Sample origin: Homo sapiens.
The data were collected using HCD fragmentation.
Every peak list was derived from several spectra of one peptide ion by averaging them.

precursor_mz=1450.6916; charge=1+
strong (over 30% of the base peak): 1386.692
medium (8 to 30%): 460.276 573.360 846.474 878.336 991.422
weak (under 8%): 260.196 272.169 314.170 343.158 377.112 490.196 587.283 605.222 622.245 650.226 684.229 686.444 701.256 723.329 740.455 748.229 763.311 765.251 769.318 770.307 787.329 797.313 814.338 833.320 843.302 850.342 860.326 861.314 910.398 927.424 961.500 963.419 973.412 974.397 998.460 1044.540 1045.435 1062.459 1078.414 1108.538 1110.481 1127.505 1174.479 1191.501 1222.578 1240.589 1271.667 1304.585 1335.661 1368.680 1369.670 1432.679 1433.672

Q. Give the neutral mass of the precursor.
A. That works out to 1449.684 Da: (m/z − 1.00728) × 1.

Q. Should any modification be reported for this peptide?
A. Yes. To report: oxidation on M4 and carbamidomethylation on C6.

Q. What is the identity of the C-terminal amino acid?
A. Lysine (K)

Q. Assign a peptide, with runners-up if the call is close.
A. DLNM[Oxidation]DC[Carbamidomethyl]IIAEIK
Est. probability: 99%

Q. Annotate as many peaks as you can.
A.
- 260.20: y2
- 460.28: y4
- 573.36: y5
- 686.44: y6
- 846.47: y7
- 961.50: y8
- 1108.54: y9
- 1222.58: y10
- 1335.66: y11
- 343.16: b3
- 490.20: b4
- 605.22: b5
- 765.25: b6
- 878.34: b7
- 991.42: b8
- 1062.46: b9
- 1191.50: b10
- 1304.59: b11
- 1044.54: y9-CH4SO
- 1271.67: y11-CH4SO
- 701.26: b6-CH4SO
- 748.23: b6-NH3
- 814.34: b7-CH4SO
- 860.33: b7-H2O
- 861.31: b7-NH3
- 927.42: b8-CH4SO
- 973.41: b8-H2O
- 974.40: b8-NH3
- 998.46: b9-CH4SO
- 1045.44: b9-NH3
- 1127.51: b10-CH4SO
- 1174.48: b10-NH3
- 1240.59: b11-CH4SO
- 850.34: a7
- 963.42: a8
- 1386.69: precursor-CH4SO
- 1432.68: precursor-H2O
- 1433.67: precursor-NH3
- 314.17: int IAE
- 377.11: int NM[Oxidation]D

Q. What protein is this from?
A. Keratin, type II cuticular Hb5 (KRT85, P78386), residues 285 to 296 (other genes whose proteins hold it: 2).

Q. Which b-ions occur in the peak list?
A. b3, b4, b5, b6, b7, b8, b9, b10 and b11.

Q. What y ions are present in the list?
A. y2, y4, y5, y6, y7, y8, y9, y10 and y11.